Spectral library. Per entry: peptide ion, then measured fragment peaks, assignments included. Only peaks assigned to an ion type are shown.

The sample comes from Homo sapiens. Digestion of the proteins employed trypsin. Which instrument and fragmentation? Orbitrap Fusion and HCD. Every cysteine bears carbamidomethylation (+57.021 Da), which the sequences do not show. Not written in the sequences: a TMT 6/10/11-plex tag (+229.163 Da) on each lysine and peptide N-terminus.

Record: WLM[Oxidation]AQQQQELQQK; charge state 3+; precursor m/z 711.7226
<peaks>
376.275 / 1.00 [y1]
875.461 / 0.98 [b5]
504.335 / 0.89 [y2]
632.393 / 0.88 [y3]
676.372 / 0.83 [b3]
230.170 / 0.73 [intact tag]
745.477 / 0.64 [y4]
529.334 / 0.41 [b2]
615.366 / 0.31 [y3-NH3]
101.071 / 0.29 [immonium Q]
1002.580 / 0.27 [y6]
811.468 / 0.22 [b5-CH4SO]
1131.576 / 0.20 [b7]
487.307 / 0.19 [y2-NH3]
104.053 / 0.18 [immonium M]
416.250 / 0.18 [b1]
939.524 / 0.17 [b6-CH4SO]
985.558 / 0.17 [y6-NH3]
1259.631 / 0.14 [b8]
612.374 / 0.12 [b3-CH4SO]
683.409 / 0.12 [b4-CH4SO]
</peaks>
Estimated confidence: 99%

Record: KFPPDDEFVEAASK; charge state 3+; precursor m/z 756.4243
<peaks>
717.888 / 1.00 [b8++]
734.425 / 0.89 [y5]
644.354 / 0.87 [b7++]
605.382 / 0.73 [y4]
579.832 / 0.69 [b6++]
534.345 / 0.57 [y3]
831.944 / 0.56 [b10++]
767.427 / 0.52 [b9++]
522.318 / 0.52 [b5++]
463.308 / 0.50 [y2]
230.170 / 0.48 [intact tag]
833.498 / 0.36 [y6]
376.275 / 0.35 [y1]
867.965 / 0.27 [b11++ M+1]
734.498 / 0.26 [b2]
367.752 / 0.25 [b2++]
587.428 / 0.22 [b1]
867.462 / 0.19 [b11++]
1109.602 / 0.16 [y8]
750.754 / 0.16 [parent-NH3+++]
980.563 / 0.15 [y7]
1224.632 / 0.14 [y9]
716.415 / 0.12 [y5-H2O]
120.081 / 0.12 [immonium F]
903.481 / 0.10 [b12++ M+1]
1287.707 / 0.10 [b7]
706.502 / 0.08 [a2]
1533.776 / 0.08 [y12]
1434.769 / 0.08 [b8]
294.218 / 0.08 [b1++]
416.279 / 0.08 [b3++]
750.422 / 0.07 [parent-H2O+++]
1158.649 / 0.07 [b6]
1436.716 / 0.06 [y11]
902.981 / 0.05 [b12++]
</peaks>
Estimated confidence: 99%

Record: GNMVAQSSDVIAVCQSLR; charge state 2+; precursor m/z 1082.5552
<peaks>
230.170 / 1.00 [intact tag]
1533.768 / 0.82 [y14]
1074.046 / 0.69 [parent-NH3++]
631.343 / 0.65 [b4]
1119.529 / 0.61 [b9]
1045.583 / 0.58 [y9]
532.275 / 0.51 [b3]
1334.670 / 0.43 [y12]
702.380 / 0.42 [b5]
175.119 / 0.36 [y1]
830.440 / 0.36 [b6]
401.235 / 0.32 [b2]
1218.597 / 0.29 [b10]
1462.735 / 0.28 [y13]
504.280 / 0.28 [a3]
1331.688 / 0.26 [b11]
1632.834 / 0.23 [y15]
833.430 / 0.22 [y7]
1073.550 / 0.22 [parent-H2O++]
1402.715 / 0.22 [b12]
1247.631 / 0.21 [y11]
603.347 / 0.18 [a4]
663.324 / 0.17 [y5]
946.516 / 0.13 [y8]
1445.717 / 0.13 [y13-NH3]
1501.782 / 0.12 [b13]
1160.610 / 0.12 [y10]
762.395 / 0.10 [y6]
1004.506 / 0.10 [b8]
287.191 / 0.09 [b1]
917.474 / 0.09 [b7]
1763.872 / 0.09 [y16]
</peaks>
Estimated confidence: 99%